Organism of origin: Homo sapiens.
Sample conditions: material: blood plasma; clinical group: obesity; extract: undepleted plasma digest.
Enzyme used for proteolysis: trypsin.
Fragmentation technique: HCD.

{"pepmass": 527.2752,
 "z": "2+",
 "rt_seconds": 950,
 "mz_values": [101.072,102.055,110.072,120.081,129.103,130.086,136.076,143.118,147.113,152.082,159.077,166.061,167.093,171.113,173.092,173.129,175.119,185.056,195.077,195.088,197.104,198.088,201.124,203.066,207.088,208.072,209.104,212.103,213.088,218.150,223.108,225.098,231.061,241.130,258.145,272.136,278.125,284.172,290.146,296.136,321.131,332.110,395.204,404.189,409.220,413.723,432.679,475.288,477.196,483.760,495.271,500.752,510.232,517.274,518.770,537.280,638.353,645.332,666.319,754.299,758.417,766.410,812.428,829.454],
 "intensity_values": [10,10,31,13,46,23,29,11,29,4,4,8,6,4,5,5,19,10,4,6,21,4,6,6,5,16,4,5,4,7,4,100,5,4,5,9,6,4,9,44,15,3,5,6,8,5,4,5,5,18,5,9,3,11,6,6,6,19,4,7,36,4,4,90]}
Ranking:
1) SHALQLNN[Deamidated]R (good, 90%)
2) SHALQLN[Deamidated]NR (speculative, 5%)
Same sequence; the site is what is uncertain.
Mods: deamidation on N8
Matched intensity: 55%
Bond coverage: 8 of 8
Labelled peaks for the leading candidate: 101.072 -> Imm-Q, 110.072 -> Imm-H, 175.119 -> y1, 197.104 -> a2, 207.088 -> b2-H2O, 209.104 -> internal HA, 225.098 -> b2, 272.136 -> y2-H2O, 278.125 -> b3-H2O, 290.146 -> y2, 296.136 -> b3, 404.189 -> y3, 409.220 -> b4, 483.760 -> y8 2+, 517.274 -> y4, 537.280 -> b5, 645.332 -> y5, 758.417 -> y6, 812.428 -> y7-NH3, 829.454 -> y7